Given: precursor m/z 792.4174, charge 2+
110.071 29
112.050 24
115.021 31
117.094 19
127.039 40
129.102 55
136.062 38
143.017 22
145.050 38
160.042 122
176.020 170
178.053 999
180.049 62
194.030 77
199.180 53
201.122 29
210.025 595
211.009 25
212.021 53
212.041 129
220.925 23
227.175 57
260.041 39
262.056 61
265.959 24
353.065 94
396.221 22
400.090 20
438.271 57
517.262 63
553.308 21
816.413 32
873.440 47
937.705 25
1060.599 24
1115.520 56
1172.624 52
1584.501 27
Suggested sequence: LILEGANGPTTPSGEK (90%)
PTMs: none
Theoretical neutral mass: 1582.8203 Da
Precursor error: -0.0 ppm
Source protein: Glutamate dehydrogenase (bb8, Q9VCN3)
Protein's organism: Drosophila melanogaster
Measured neutral mass: 1582.820 Da
Labelled peaks: 517.262: y5 | 227.175: b2 | 1115.520: y12 | 129.102: y1-H2O | 199.180: a2 | 873.440: y9 | 816.413: y8

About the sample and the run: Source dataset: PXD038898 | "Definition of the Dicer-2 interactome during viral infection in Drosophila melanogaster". Origin (species): Drosophila melanogaster. Sample conditions: material: whole adult flies; extract: anti-GFP immunoprecipitate. The sample was digested using trypsin. Spectrometer: Q Exactive.